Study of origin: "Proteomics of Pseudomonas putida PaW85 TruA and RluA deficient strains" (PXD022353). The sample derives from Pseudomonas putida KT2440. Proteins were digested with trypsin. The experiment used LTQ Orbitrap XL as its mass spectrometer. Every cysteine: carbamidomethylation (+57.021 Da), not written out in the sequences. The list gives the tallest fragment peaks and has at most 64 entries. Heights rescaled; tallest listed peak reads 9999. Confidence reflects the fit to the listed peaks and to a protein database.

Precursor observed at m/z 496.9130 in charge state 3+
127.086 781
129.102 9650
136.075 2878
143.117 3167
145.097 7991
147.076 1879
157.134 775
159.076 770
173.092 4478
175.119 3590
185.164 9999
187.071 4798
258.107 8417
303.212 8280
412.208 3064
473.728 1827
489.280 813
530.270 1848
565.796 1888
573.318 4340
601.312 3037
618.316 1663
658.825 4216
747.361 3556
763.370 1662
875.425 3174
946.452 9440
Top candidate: ATDAAIAQEEADRK (about even); ATDAALAQEEADRK (about even)
Fragment matches, assuming the first:
129.10: y1-18
145.10: a2
159.08: DA-28 internal
173.09: b2
187.07: DA internal
258.11: QE internal
303.21: y2
473.73: y8^2
489.28: y4
530.27: y9^2
565.80: y10^2
601.31: y11^2
618.32: y5
658.83: y12^2
747.36: y6
875.43: y7
946.45: y8